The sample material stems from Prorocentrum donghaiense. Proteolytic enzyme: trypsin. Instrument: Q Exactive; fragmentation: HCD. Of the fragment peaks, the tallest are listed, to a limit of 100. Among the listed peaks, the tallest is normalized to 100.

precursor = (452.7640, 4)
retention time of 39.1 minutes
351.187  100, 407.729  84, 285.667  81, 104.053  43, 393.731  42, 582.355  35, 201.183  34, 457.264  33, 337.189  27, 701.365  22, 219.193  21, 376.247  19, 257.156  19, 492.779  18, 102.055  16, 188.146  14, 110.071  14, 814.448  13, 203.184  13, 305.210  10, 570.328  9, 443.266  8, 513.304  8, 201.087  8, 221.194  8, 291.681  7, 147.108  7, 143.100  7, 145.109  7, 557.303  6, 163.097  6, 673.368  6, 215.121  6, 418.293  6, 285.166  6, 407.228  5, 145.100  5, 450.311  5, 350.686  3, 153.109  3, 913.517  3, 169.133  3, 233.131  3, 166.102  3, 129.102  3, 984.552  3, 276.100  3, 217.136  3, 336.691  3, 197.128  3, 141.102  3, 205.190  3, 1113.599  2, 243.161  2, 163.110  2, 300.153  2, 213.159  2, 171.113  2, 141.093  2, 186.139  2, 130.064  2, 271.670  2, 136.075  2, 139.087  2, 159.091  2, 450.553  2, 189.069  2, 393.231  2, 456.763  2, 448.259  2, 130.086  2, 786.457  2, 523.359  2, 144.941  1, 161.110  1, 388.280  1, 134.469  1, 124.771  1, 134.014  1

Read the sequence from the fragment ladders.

Precursor m/z 452.7640 at 4+ works out to 1807.027 Da neutral mass.

Reading from the N-terminal end, the b series starts at a proton (1.007):
b1 376.247: +375.240 = A with the terminal +304.21
b2 513.304: +137.057 = H
b3 570.328: +57.024 = G
b4 701.365: +131.037 = M
b5 814.448: +113.083 = L/I
b6 913.517: +99.069 = V
b7 984.552: +71.035 = A
b8 1113.599: +129.047 = E
The whole peptide (MH+ - H2O) lies 676.42 above the last b ion, matching residues left unassigned

Sequence with mass gaps: (itraq8)-AHGMLVAE[676.42 Da]. Leu and Ile weigh the same, so both are written L.

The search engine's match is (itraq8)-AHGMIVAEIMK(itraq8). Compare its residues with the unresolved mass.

IMK(itraq8) accounts for the 676.42 gap (calc. 676.425).
The peptide's calculated mass is 1807.031 Da.

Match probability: 99%
Peak assignments: 351.187 is b4 2+; 407.729 is b5 2+; 285.667 is b3 2+; 104.053 is imm M; 582.355 is y2; 457.264 is b6 2+; 701.365 is b4; 376.247 is b1; 257.156 is b2 2+; 492.779 is b7 2+; 102.055 is imm E; 110.071 is imm H; 814.448 is b5; 305.210 is tag ion; 570.328 is b3; 513.304 is b2; 201.087 is internal AE; 291.681 is y2 2+; 557.303 is b8 2+; 673.368 is a4; 913.517 is b6; 984.552 is b7; 1113.599 is b8; 300.153 is internal VAE; 213.159 is internal IV; 171.113 is internal VA; 189.069 is internal GM; 448.259 is y5 2+; 786.457 is a5